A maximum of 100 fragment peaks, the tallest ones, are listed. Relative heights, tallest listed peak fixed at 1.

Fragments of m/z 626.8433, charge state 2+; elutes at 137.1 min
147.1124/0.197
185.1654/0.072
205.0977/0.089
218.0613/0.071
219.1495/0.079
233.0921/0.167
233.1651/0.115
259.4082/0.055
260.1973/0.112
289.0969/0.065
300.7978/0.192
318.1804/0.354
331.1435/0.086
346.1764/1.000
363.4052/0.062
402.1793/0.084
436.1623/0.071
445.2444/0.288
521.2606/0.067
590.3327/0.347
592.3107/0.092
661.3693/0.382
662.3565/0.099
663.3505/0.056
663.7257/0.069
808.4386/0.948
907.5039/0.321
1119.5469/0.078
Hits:
1. (fo)-GFLVFAGC(cam)LLK: good, 90%
Formula: C60H93N13O14S
Theoretical neutral mass: 1251.6686 Da
Error: +2.8 ppm
Matched intensity: 84%
Cleavages seen: 7 of 10
Protein: D-beta-hydroxybutyrate dehydrogenase, mitochondrial (Bdh1, P29147)
Organism: Rattus norvegicus
Precursor neutral mass: 1251.672 Da
Residues the ladder does not order: G1-F2, G7-L9
Fragment matches: [(147.1124, "y1"), (260.1973, "y2"), (590.3327, "y5"), (661.3693, "y6"), (808.4386, "y7"), (907.5039, "y8"), (233.0921, "b2"), (346.1764, "b3"), (445.2444, "b4"), (592.3107, "b5"), (663.3505, "b6"), (205.0977, "a2"), (318.1804, "a3"), (218.0613, "internal-GC(cam)"), (289.0969, "internal-AGC(cam)"), (331.1435, "internal-GC(cam)L"), (402.1793, "internal-AGC(cam)L"), (436.1623, "internal-FAGC(cam)")]

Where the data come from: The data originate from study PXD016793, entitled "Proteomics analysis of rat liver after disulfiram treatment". The material is from Rattus norvegicus. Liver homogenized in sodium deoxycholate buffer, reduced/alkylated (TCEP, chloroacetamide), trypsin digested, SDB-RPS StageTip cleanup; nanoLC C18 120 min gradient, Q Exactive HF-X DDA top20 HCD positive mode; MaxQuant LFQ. Sample details: strain: Sprague-Dawley; material: liver; treatment: none (standard diet alone); dose: 0 mg/kg body weight; medium: standard diet; time: 12 weeks. Digest: trypsin. Precursor fragmentation: HCD.